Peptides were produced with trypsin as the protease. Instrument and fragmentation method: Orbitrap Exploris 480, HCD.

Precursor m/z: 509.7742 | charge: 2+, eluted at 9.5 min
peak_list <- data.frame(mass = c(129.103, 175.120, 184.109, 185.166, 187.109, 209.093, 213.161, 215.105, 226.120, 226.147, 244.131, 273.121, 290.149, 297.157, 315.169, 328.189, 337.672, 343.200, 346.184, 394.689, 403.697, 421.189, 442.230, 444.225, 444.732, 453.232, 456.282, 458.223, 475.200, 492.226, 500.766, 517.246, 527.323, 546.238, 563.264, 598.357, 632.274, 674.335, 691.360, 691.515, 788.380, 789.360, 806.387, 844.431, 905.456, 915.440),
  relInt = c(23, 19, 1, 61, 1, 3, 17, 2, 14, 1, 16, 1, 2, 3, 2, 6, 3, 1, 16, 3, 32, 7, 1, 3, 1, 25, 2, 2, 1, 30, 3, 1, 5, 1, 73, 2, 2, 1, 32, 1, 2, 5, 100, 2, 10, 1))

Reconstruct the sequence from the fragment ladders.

The precursor has m/z 509.7742 and charge 2+, which gives a neutral mass of 1017.534 Da.

The y series goes from the C-terminus, and its starting value is water plus a proton (19.018):
y1 175.120: +156.102 = R
y2 290.149: +115.029 = D
y3 421.189: +131.040 = M
y4 492.226: +71.037 = A
y5 563.264: +71.038 = A
y6 691.360: +128.096 = K
y7 806.387: +115.027 = D
y8 905.456: +99.069 = V
Step from the final y ion to the whole peptide (MH+): 113.09 = L/I

The b ladder begins at 1.007 (a proton) and is read from the N-terminus:
b2 213.161: +212.154 = a gap that could be L/I + V
b3 328.189: +115.028 = D
b4 456.282: +128.093 = K
b5 527.323: +71.041 = A
b6 598.357: +71.034 = A
b8 844.431: +246.074 = a gap that could be D + M
Delta (MH+ - H2O - last b): 156.10 = R

LVDKAAMDR, calculated mass 1017.528 Da, is the peptide that was matched. The steps do not tell L from I, so the letters chosen there are not shown by the ladders.

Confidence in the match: 99%
Fragment assignments:
| m/z | ion |
|---|---|
| 175.120 | y1 |
| 290.149 | y2 |
| 421.189 | y3 |
| 492.226 | y4 |
| 563.264 | y5 |
| 691.360 | y6 |
| 346.184 | y6^2 |
| 806.387 | y7 |
| 403.697 | y7^2 |
| 905.456 | y8 |
| 453.232 | y8^2 |
| 213.161 | b2 |
| 328.189 | b3 |
| 456.282 | b4 |
| 527.323 | b5 |
| 598.357 | b6 |
| 844.431 | b8 |
| 273.121 | y2-17 |
| 475.200 | y4-17 |
| 546.238 | y5-17 |
| 674.335 | y6-17 |
| 337.672 | y6-17^2 |
| 788.380 | y7-18 |
| 789.360 | y7-17 |
| 394.689 | y7-18^2 |
| 444.225 | y8-18^2 |
| 185.166 | a2 |
| 500.766 | prec-18^2 |
| 187.109 | VD-28 internal |
| 215.105 | VD internal |
| 244.131 | DK internal |
| 315.169 | DKA internal |
| 343.200 | VDK internal |